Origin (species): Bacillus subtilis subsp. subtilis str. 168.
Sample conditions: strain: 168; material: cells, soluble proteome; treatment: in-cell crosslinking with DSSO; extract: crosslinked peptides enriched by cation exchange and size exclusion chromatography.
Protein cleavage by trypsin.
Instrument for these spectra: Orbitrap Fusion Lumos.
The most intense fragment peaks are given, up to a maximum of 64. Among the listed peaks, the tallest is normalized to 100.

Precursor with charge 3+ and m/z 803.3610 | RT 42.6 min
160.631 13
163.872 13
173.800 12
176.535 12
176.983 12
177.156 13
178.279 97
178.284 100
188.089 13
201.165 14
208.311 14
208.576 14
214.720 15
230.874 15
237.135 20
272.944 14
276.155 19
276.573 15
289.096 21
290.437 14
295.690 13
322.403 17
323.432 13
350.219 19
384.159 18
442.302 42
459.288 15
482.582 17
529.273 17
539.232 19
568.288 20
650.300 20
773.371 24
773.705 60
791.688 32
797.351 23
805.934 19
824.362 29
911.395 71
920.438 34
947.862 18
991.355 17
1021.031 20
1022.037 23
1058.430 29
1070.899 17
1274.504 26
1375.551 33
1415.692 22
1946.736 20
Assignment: EAKEDLSFLTSEM(+15.99)SSSTSGEEK (0.90)
Elemental formula: C98H158N24O44S; Theoretical neutral mass: 2407.0584 Da; Mass error: +1.1 ppm; Explained intensity: 25%; Bond coverage: 9 of 21; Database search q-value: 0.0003; Protein's organism: Bacillus subtilis; Stretches of unproven order: E1-S7, S11-E12, T17-E20, E21-K22
Marked peaks:
* 276.155 = y2+
* 650.300 = y6+
* 773.371 = b7+
* 797.351 = precursor-H2O+++
* 824.362 = y8+
* 911.395 = y9+
* 920.438 = b8+
* 1058.430 = y10+
* 1274.504 = y12+
* 1375.551 = y13+